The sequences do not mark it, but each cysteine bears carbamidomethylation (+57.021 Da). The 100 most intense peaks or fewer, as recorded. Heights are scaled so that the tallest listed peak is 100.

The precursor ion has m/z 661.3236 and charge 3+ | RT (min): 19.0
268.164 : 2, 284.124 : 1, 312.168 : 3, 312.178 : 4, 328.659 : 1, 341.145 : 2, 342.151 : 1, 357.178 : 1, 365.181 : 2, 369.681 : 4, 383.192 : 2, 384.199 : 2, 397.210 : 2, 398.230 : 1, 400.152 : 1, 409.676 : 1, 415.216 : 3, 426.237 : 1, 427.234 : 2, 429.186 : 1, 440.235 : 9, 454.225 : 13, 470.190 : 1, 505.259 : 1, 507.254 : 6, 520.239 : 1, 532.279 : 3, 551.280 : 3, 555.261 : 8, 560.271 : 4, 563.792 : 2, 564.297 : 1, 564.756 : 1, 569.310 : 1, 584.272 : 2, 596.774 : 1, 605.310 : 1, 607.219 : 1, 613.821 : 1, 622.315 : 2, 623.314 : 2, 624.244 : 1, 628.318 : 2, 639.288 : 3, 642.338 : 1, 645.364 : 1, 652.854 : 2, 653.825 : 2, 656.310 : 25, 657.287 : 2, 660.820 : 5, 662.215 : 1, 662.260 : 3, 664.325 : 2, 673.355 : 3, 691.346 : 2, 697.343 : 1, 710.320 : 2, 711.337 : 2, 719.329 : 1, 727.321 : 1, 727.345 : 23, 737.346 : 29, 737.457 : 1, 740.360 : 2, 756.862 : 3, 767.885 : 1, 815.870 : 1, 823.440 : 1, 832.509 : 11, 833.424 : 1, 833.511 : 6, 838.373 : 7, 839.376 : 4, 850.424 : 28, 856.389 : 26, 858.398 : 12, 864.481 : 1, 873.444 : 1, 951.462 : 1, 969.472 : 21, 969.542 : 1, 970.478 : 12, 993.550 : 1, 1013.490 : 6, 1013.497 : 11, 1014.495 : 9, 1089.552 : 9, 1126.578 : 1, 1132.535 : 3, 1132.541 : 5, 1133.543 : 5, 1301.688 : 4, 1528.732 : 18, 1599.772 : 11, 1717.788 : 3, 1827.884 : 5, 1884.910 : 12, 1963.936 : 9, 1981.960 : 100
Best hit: PGLDAPADLYLEATDQHR
Match confidence: 99%
PTMs: none; Molecular formula: C86H132N24O30; Theoretical neutral mass: 1980.9541 Da; Mass error: -2.6 ppm; Protein's organism: Akkermansia muciniphila; Residues whose order the peaks leave open: H17-R18
Peak labels: 268.164 = b3; 284.124 = int(DAP); 312.178 = y2; 328.659 = y5^2+; 357.178 = int(GLDA); 365.181 = b4-H2O; 383.192 = b4; 397.210 = int(LDAP); 415.216 = int(LEAT); 426.237 = a5; 440.235 = y3; 454.225 = b5; 551.280 = b6; 555.261 = y4; 560.271 = int(PADLY); 622.315 = b7; 623.314 = y10^2+; 639.288 = y5-NH3; 656.310 = y5; 673.355 = int(PADLYL); 710.320 = y6-NH3; 719.329 = b8-H2O; 727.345 = y6; 737.346 = b8; 838.373 = y7-H2O; 839.376 = y7-H2O 13C; 850.424 = b9; 856.389 = y7; 951.462 = y8-H2O; 969.472 = y8; 970.478 = y8 13C; 1013.497 = b10; 1014.495 = b10 13C; 1126.578 = b11; 1132.541 = y9; 1133.543 = y9 13C; 1528.732 = y13; 1599.772 = y14; 1827.884 = y16; 1884.910 = y17; 1981.960 = prec

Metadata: Taxon: Akkermansia muciniphila ATCC BAA-835. Protease used: trypsin. Mass spectrometer: timsTOF Pro.